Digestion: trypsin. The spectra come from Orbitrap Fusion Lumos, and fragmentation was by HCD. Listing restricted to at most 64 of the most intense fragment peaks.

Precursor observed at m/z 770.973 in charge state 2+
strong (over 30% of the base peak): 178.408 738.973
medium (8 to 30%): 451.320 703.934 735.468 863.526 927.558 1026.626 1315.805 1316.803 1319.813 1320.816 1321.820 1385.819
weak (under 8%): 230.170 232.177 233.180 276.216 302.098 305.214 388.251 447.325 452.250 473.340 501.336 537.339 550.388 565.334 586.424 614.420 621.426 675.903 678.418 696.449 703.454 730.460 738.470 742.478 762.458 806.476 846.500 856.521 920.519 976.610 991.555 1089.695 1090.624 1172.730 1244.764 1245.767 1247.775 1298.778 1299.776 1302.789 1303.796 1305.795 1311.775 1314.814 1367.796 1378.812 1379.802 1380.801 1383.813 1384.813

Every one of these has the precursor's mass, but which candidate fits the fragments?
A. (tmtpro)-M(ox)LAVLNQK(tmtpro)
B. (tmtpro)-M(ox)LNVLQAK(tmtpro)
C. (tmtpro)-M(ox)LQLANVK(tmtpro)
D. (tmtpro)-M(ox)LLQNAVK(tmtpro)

D, peptide (tmtpro)-M(ox)LLQNAVK(tmtpro).

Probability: 99%
Assigned peaks:
305.214	intact tag
451.320	y1
452.250	b1
501.336	b2-CH4SO
537.339	a2
550.388	y2
565.334	b2
614.420	b3-CH4SO
621.426	y3
678.418	b3
735.468	y4
738.973	precursor-CH4SO^2+
742.478	b4-CH4SO
762.458	precursor-NH3^2+
806.476	b4
846.500	y5-NH3
856.521	b5-CH4SO
863.526	y5
920.519	b5
927.558	b6-CH4SO
976.610	y6
991.555	b6
1026.626	b7-CH4SO
1089.695	y7
1090.624	b7